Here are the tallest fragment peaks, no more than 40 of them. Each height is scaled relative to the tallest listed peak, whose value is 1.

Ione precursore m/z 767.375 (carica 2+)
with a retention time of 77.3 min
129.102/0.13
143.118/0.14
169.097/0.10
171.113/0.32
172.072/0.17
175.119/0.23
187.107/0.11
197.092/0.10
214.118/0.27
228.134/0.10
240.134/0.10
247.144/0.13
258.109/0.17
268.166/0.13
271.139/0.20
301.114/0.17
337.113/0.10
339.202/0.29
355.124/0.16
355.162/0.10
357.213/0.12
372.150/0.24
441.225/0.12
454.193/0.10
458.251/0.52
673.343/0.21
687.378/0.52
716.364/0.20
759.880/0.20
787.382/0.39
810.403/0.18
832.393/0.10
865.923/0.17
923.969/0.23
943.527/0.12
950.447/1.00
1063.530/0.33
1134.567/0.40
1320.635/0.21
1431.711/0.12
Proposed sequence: VNGEAIYNSQPWR (0.99)
PTMs: none
Molecular formula: C68H100N20O21
Calculated monoisotopic mass: 1532.7372 Da
Intensity explained: 56%
Bond coverage: 9 of 12
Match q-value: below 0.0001
Order not fixed by the main ion series: V1-N2, S9-Q10, P11-W12
Fragment assignments: 950.447 y7+; 458.251 y3+; 1134.567 y9+; 787.382 y6+; 1063.530 y8+; 214.118 b2+; 372.150 internal NGEA; 175.119 y1+; 673.343 y5+; 1320.635 y11+; 271.139 b3+; 301.114 internal NGE; 258.109 internal GEA; 172.072 internal NG; 441.225 y3-NH3+; 197.092 b2-NH3+; 454.193 b5-NH3+

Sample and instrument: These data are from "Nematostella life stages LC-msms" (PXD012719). The biological source of the sample is Nematostella vectensis. Enzyme: trypsin. Fragment spectra were generated by HCD and measured on Q Exactive.